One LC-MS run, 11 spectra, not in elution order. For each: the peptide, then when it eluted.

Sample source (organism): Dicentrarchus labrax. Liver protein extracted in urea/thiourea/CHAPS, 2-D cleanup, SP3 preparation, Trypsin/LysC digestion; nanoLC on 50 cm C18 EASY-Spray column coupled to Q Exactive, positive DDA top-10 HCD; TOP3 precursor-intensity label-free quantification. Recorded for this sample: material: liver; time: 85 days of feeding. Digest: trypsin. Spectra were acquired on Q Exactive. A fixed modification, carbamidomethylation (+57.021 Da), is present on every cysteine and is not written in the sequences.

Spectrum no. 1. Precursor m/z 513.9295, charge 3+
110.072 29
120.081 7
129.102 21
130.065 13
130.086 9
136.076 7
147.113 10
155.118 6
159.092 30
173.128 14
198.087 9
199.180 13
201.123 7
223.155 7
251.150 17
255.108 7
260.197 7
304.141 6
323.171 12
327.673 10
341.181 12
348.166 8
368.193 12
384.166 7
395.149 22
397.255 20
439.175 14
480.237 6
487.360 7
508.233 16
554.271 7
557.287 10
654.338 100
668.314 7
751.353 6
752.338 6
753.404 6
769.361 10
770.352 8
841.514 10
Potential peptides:
  QGSIWNTVPCHLK (0.99)
Identified fragments: [(654.338, "y5"), (159.092, "imm(W)"), (110.072, "imm(H)"), (395.149, "PCH internal"), (129.102, "y1-H2O"), (397.255, "y3"), (251.150, "HL internal"), (508.233, "PCHL internal"), (173.128, "SI-CO internal"), (368.193, "b4-H2O"), (769.361, "b7-H2O"), (557.287, "y4"), (147.113, "y1"), (327.673, "y5(2+)"), (130.086, "y1-NH3"), (770.352, "b7-NH3"), (223.155, "HL-CO internal"), (260.197, "y2"), (668.314, "b6-H2O"), (201.123, "SI internal"), (255.108, "b3-H2O"), (554.271, "b5-H2O"), (753.404, "y6")]
RT: 66.1 min

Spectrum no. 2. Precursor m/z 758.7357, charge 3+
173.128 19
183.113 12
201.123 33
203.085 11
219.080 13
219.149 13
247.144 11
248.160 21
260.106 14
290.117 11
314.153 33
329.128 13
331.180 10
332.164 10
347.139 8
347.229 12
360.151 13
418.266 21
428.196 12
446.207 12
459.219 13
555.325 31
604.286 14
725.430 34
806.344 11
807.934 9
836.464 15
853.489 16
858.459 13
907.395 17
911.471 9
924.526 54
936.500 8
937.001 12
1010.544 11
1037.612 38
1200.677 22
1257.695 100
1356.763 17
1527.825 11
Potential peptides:
  ISMAGVTSGNVGYLAQGIHAVTK (0.99)
Identified fragments: [(1257.695, "y12"), (924.526, "y9"), (1037.612, "y10"), (725.430, "y7"), (201.123, "b2"), (314.153, "b3-H2O"), (555.325, "y5"), (1200.677, "y11"), (418.266, "y4"), (248.160, "y2"), (173.128, "a2"), (1356.763, "y13"), (853.489, "y8"), (836.464, "y8-NH3"), (260.106, "MAG internal"), (219.080, "SM internal"), (858.459, "y17(2+)"), (360.151, "TSGN internal"), (347.229, "y3"), (937.001, "y19(2+) iso1"), (183.113, "b2-H2O"), (290.117, "SMA internal"), (1527.825, "y15"), (203.085, "MA internal"), (332.164, "b3"), (807.934, "y16(2+)"), (347.139, "SMAG internal"), (936.500, "y19(2+)")]
RT: 103.9 min

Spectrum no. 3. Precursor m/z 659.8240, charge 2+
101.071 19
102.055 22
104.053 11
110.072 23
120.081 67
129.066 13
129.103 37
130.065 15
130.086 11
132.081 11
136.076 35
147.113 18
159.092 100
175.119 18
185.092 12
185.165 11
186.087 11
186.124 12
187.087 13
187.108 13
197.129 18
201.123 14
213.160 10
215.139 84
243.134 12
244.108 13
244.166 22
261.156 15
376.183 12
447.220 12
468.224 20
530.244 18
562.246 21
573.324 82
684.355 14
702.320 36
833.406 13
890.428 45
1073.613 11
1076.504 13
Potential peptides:
  EIWGMEPSLEK (0.99)
Identified fragments: [(159.092, "imm(W)"), (215.139, "a2"), (573.324, "y5"), (890.428, "y8"), (129.103, "y1-H2O"), (102.055, "a1"), (468.224, "b4-H2O"), (147.113, "y1"), (530.244, "y9-NH3(2+)"), (201.123, "SL internal"), (684.355, "y6-H2O"), (244.108, "WG internal"), (833.406, "y7"), (1076.504, "y9"), (185.092, "PS internal"), (243.134, "b2"), (130.086, "y1-NH3"), (104.053, "imm(M)")]
RT: 92.5 min

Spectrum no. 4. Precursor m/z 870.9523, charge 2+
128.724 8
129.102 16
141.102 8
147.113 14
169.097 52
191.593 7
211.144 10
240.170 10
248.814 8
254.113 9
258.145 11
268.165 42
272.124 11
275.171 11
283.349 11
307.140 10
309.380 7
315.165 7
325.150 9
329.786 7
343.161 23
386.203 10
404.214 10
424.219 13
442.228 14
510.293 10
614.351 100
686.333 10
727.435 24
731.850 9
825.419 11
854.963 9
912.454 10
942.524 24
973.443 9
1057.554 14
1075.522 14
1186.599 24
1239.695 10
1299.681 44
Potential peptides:
  SSPAVLEDSQLPLEQK (0.99)
Identified fragments: [(614.351, "y5"), (169.097, "PA internal"), (1299.681, "y11"), (268.165, "PAV internal"), (727.435, "y6"), (1186.599, "y10"), (942.524, "y8"), (343.161, "b4"), (129.102, "y1-H2O"), (147.113, "y1"), (1057.554, "y9"), (442.228, "b5"), (424.219, "b5-H2O"), (258.145, "y2-NH3"), (275.171, "y2"), (272.124, "b3"), (211.144, "LP internal"), (386.203, "y3-H2O"), (404.214, "y3"), (510.293, "PAVLE internal"), (325.150, "b4-H2O"), (254.113, "b3-H2O"), (141.102, "PA-CO internal"), (315.165, "a4")]
RT: 83.6 min

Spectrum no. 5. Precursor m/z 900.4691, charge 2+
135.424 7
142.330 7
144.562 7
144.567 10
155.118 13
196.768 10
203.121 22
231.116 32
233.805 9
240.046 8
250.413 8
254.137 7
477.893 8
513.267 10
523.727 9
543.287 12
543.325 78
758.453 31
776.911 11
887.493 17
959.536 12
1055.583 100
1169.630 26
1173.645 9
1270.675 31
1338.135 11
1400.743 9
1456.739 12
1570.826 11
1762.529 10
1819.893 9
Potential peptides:
  VMLGETNPAESKPGTIR (0.99)
Identified fragments: [(1055.583, "y10"), (543.325, "y5"), (231.116, "b2"), (1270.675, "y12"), (758.453, "y7"), (1169.630, "y11"), (203.121, "a2"), (887.493, "y8"), (1456.739, "y14"), (513.267, "PAESK internal")]
RT: 42.6 min

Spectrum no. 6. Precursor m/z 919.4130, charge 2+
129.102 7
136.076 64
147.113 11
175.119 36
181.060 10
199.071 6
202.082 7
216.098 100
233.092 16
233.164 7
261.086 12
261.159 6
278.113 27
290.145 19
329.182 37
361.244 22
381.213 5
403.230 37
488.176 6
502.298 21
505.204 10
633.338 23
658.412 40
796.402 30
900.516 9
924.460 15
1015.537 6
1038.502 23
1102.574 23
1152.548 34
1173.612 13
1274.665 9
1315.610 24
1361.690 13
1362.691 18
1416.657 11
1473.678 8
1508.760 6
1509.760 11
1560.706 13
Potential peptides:
  YNSGTYNNQYMVLDR (0.99)
Identified fragments: [(136.076, "imm(Y)"), (403.230, "y3"), (175.119, "y1"), (1152.548, "y9"), (796.402, "y6"), (278.113, "b2"), (1315.610, "y10"), (633.338, "y5"), (1038.502, "y8"), (502.298, "y4"), (290.145, "y2"), (924.460, "y7"), (1560.706, "y13"), (261.086, "b2-NH3"), (1416.657, "y11"), (505.204, "b5-H2O"), (1473.678, "y12"), (202.082, "NS internal")]
Further peaks fit a co-eluting peptide: SQIFSTASDNQPTVTIK, 2+, precursor 918.97. Ions: y1 147.113, b2 216.098, b3 329.182, y3 361.244, y6 658.412, y8 900.516, y9 1015.537, y10 1102.574, y11 1173.612, y12 1274.665, y13 1361.690, y14 1508.760
RT: 72.6 min

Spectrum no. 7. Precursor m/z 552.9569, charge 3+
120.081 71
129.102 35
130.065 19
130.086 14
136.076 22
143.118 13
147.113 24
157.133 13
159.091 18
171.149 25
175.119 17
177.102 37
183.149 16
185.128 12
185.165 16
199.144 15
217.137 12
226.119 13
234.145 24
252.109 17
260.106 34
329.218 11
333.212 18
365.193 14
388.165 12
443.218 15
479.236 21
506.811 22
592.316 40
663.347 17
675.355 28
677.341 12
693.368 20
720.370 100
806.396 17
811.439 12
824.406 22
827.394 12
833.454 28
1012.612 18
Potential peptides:
  GGHINLTMLGAMQVSK (0.99)
Identified fragments: [(720.370, "y7"), (592.316, "b6"), (129.102, "y1-H2O"), (260.106, "MQ internal"), (675.355, "b7-H2O"), (833.454, "y8"), (234.145, "y2"), (147.113, "y1"), (824.406, "b8"), (479.236, "b5"), (693.368, "b7"), (333.212, "y3"), (252.109, "b3"), (806.396, "b8-H2O"), (663.347, "y6"), (130.086, "y1-NH3"), (365.193, "b4"), (388.165, "GAMQ internal")]
RT: 84.1 min

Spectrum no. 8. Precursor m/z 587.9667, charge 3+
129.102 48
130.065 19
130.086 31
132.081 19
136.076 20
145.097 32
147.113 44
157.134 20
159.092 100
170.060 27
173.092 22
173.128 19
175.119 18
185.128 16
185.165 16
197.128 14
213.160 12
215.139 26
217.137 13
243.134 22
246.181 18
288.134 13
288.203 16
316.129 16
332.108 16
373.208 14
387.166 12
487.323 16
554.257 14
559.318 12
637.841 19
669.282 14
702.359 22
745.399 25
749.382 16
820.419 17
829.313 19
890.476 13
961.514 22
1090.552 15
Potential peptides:
  ATWEALEACKDAGLVK (0.99)
Identified fragments: [(159.092, "imm(W)"), (129.102, "y1-H2O"), (147.113, "y1"), (145.097, "a2"), (130.086, "y1-NH3"), (215.139, "LE-CO internal"), (243.134, "LE internal"), (702.359, "y13(2+)"), (173.092, "b2"), (961.514, "y9"), (157.134, "AL-CO internal"), (637.841, "y12(2+)"), (246.181, "y2"), (185.128, "AL internal"), (487.323, "y5"), (316.129, "WE internal"), (185.165, "LV-CO internal"), (1090.552, "y10"), (890.476, "y8"), (288.134, "TW internal"), (387.166, "WEA internal"), (213.160, "LV internal")]
RT: 75.6 min

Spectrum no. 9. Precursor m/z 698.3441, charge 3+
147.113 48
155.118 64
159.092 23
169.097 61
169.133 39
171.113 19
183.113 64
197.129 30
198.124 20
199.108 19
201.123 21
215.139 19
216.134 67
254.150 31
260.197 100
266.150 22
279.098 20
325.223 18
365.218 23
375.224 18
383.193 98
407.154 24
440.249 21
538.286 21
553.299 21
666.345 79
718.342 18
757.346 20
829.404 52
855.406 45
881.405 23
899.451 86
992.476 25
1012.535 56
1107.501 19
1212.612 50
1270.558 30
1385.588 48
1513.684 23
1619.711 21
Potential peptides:
  SKPAPVKDYDYYGAYDIK (0.99)
Identified fragments: [(260.197, "y2"), (666.345, "y6"), (216.134, "b2"), (169.097, "PA internal"), (829.404, "y7"), (147.113, "y1"), (1385.588, "y11"), (855.406, "y14(2+)"), (169.133, "PV-CO internal"), (197.129, "PV internal"), (1270.558, "y10"), (992.476, "y8"), (407.154, "GAYD internal"), (365.218, "PAPV internal"), (1513.684, "y12"), (266.150, "PAP internal"), (440.249, "PVKD internal"), (538.286, "y4"), (198.124, "b2-H2O"), (279.098, "DY internal"), (757.346, "y12(2+)"), (1107.501, "y9"), (199.108, "b2-NH3"), (375.224, "y3"), (325.223, "PVK internal"), (718.342, "PVKDYD internal")]
RT: 52.8 min

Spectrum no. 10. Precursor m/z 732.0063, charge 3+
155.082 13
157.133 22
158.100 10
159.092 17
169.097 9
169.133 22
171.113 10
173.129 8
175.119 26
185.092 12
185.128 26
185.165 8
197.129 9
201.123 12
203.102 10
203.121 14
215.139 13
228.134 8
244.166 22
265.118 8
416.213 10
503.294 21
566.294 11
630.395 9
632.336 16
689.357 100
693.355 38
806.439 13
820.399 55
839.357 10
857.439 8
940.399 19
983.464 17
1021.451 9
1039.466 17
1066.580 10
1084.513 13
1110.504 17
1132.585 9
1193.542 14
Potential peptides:
  DTQEIHDTVATYMGELQSR (0.99)
Identified fragments: [(689.357, "y6"), (820.399, "y7"), (175.119, "y1"), (503.294, "y4"), (940.399, "b8"), (983.464, "y8"), (1039.466, "b9"), (1110.504, "b10"), (632.336, "y5"), (1193.542, "b11-H2O"), (1084.513, "y9"), (201.123, "TV internal"), (839.357, "b7"), (171.113, "VA internal"), (1021.451, "b9-H2O"), (265.118, "TY internal"), (173.129, "TV-CO internal")]
RT: 111.1 min

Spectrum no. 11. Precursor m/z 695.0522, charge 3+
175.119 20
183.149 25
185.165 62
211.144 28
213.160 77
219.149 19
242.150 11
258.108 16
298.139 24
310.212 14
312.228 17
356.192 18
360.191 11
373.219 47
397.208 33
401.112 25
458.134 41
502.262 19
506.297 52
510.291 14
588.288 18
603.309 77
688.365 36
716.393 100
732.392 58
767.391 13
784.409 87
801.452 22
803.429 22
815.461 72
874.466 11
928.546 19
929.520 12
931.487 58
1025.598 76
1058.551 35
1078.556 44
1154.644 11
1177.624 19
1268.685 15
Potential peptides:
  KYPAEVIQEPLVLTEPTR (0.99)
Identified fragments: [(716.393, "y6"), (213.160, "VI internal"), (603.309, "y5"), (1025.598, "y9"), (815.461, "y7"), (185.165, "VI-CO internal"), (373.219, "y3"), (688.365, "b6"), (1058.551, "b9"), (397.208, "PAEV internal"), (211.144, "PL internal"), (183.149, "PL-CO internal"), (298.139, "PAE internal"), (801.452, "b7"), (175.119, "y1"), (502.262, "y4"), (928.546, "y8"), (356.192, "y3-NH3"), (258.108, "QE internal"), (1268.685, "b11"), (310.212, "PLV internal"), (510.291, "PAEVI internal"), (1154.644, "y10"), (242.150, "IQ internal")]
RT: 93.0 min